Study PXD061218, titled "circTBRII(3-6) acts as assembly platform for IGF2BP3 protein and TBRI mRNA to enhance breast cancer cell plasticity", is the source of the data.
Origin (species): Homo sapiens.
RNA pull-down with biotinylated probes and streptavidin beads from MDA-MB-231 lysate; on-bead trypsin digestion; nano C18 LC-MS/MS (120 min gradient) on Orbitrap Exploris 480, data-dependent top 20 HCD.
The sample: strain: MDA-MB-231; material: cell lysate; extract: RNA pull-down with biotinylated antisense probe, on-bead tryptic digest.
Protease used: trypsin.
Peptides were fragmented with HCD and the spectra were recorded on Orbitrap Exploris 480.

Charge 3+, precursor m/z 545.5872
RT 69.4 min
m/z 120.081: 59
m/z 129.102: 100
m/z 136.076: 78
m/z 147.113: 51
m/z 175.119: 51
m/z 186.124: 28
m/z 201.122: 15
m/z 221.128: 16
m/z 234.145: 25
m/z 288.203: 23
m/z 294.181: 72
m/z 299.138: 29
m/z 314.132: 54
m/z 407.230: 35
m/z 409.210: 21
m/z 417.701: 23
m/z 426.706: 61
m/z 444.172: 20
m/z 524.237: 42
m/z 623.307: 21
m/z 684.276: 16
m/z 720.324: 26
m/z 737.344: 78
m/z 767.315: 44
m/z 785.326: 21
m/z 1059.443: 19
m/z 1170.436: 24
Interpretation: HINM[Oxidation]DGTINVDDFK (0.99)
Modified residues: oxidation on M4
Chemical formula: C69H107N19O25S
Theoretical neutral mass: 1633.7406 Da
Mass error: -0.5 ppm
Matched intensity: 59%
Bonds covered: 9 of 13
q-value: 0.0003
Protein's organism: Homo sapiens
Precursor neutral mass: 1633.740 Da
Residues whose order the peaks leave open: H1-D5
Assignments: 147.113: y1 +K | 294.181: y2 +F | 409.210: y3 +D | 524.237: y4 +D | 623.307: y5 +V | 737.344: y6 +N | 314.132: b5++ | 684.276: b6 +G | 785.326: b7 +T | 129.102: y1-H2O | 720.324: y6-NH3 | 767.315: b7-H2O | 444.172: internal-NVDD | 120.081: imm(F)